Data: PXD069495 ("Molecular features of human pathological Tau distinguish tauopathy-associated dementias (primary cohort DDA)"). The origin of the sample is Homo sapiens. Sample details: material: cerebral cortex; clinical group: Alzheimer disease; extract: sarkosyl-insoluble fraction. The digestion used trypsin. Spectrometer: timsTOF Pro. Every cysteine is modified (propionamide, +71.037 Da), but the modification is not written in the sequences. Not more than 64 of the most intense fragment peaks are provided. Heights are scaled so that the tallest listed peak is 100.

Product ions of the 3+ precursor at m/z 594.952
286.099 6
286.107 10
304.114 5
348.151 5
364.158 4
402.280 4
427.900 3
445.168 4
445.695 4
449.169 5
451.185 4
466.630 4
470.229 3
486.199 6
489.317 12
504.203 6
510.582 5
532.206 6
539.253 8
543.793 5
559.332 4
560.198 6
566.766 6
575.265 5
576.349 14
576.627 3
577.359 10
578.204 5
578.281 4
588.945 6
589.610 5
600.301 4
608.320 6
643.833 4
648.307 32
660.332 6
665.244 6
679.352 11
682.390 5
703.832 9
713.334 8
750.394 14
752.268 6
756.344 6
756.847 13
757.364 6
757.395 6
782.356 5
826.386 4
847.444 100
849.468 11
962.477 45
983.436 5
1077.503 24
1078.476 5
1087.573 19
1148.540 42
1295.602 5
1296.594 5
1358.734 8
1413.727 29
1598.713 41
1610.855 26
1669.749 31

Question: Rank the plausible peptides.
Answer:
1. IASSEFADDPCSSVKR | 99%

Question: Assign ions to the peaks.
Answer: [(304.114, "SSE internal"), (402.280, "y3"), (449.169, "FADD internal"), (451.185, "SSEF internal"), (470.229, "b5-H2O"), (489.317, "y4"), (539.253, "y9²⁺"), (576.349, "y5"), (588.945, "prec-H2O³⁺"), (648.307, "y11²⁺"), (703.832, "y12-H2O²⁺"), (750.394, "y6"), (756.344, "y13²⁺"), (847.444, "y7"), (962.477, "y8"), (1077.503, "y9"), (1148.540, "y10"), (1295.602, "y11"), (1296.594, "y11+i"), (1598.713, "y14"), (1669.749, "y15")]

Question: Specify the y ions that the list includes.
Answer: y3, y4, y5, y6, y7, y8, y9, y10, y11, y13, y14 and y15.

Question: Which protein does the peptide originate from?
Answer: Catenin alpha-2 (CTNNA2, P26232), residues 105 to 120.